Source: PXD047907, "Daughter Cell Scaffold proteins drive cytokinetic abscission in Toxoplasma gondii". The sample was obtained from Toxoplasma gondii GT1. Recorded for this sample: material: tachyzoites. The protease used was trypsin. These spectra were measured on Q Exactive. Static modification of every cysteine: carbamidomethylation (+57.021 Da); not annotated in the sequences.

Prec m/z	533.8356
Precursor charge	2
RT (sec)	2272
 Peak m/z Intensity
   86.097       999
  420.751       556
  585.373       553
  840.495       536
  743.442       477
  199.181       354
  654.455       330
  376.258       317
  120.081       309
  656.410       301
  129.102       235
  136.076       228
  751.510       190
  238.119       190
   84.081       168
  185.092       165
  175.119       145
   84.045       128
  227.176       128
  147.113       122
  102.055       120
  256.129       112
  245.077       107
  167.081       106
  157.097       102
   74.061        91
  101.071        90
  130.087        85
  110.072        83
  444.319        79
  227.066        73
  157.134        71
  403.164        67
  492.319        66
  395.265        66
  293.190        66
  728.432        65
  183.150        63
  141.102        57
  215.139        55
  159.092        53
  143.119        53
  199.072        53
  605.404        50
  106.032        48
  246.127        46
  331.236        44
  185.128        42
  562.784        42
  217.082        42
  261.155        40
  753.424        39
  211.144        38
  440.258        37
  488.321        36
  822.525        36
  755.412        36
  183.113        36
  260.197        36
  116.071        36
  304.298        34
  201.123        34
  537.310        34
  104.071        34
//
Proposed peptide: LLPSAPSLLR (0.99)
Molecular formula: C49H87N13O13 | Monoisotopic mass: 1065.6546 Da | Precursor mass error: +1.9 ppm | Share of listed intensity explained: 55% | Bonds covered: 6 of 9 | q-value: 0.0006 | Protein match: Threonylcarbamoyl-AMP synthase (TGGT1_294010, S7UIN8) | Protein's organism: Toxoplasma gondii | Stretches of unproven order: S7-L9
Assignments:
86.10,imm. L/I
157.10,int(PS-CO)
167.08,int(PS-H2O)
175.12,y1
183.11,int(SL-H2O)
183.15,int(LP-CO)
185.09,int(PS)
199.18,a2
201.12,int(SL)
211.14,int(LP)
227.18,b2
238.12,int(PSA-H2O)
256.13,int(PSA)
293.19,y5++
420.75,y8++
488.32,y4
585.37,y5
656.41,y6
743.44,y7
840.50,y8